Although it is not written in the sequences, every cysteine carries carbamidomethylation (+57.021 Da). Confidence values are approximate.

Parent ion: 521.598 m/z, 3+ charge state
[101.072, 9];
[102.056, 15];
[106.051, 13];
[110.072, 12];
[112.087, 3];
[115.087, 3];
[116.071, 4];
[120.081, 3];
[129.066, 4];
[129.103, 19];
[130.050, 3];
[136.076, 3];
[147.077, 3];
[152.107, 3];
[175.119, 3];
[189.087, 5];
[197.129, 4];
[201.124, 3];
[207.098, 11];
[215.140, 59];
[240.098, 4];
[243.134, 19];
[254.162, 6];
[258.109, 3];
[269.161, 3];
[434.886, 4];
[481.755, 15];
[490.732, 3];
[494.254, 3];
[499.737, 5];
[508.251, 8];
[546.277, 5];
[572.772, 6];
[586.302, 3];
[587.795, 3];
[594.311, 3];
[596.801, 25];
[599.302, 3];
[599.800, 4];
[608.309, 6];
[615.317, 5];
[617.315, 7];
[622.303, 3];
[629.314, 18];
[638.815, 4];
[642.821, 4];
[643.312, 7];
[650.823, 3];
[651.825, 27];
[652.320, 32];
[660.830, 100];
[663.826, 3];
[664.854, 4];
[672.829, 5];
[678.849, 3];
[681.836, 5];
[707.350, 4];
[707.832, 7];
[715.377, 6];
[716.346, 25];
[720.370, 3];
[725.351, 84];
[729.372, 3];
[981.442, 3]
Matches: {"LEQTESRRQEVTS": 0.99}
Mods: none; Molecular formula: C62H107N21O26; Backbone bonds with an ion: 8 of 12; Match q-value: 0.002; Measured neutral mass: 1561.772 Da; Peptide ends: one end was not made by the enzyme
Fragment assignments: {"106.051": "y_1", "207.098": "y_2", "481.755": "y_8++", "546.277": "y_9++", "596.801": "y_10++", "660.830": "y_11++", "725.351": "y_12++", "243.134": "b_2", "629.314": "b_10++", "678.849": "b_11++", "729.372": "b_12++", "189.087": "y_2-H2O", "587.795": "y_10-H2O++", "651.825": "y_11-H2O++", "652.320": "y_11-NH3++", "716.346": "y_12-H2O++", "720.370": "b_12-H2O++", "215.140": "a_2", "201.124": "internal VT", "240.098": "internal EQ-H2O", "258.109": "internal EQ", "101.072": "immonium Q", "102.056": "immonium E", "112.087": "immonium R-NH3"}

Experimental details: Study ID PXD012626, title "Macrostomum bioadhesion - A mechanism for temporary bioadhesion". The sample comes from Macrostomum lignano. The study identifies the proteins behind temporary adhesion in the flatworm Macrostomum lignano. Adhesive footprints from intact and tail-amputated worms, deglycosylated tail tissue, and lectin PNA pull-downs with blocked-lectin controls were analysed by LC-MS/MS after digestion with different proteases. Sample details: strain: DV1; material: tail tissue; extract: deglycosylated. Digestion enzyme: Lys-N. Spectra from Q Exactive, fragmentation method HCD.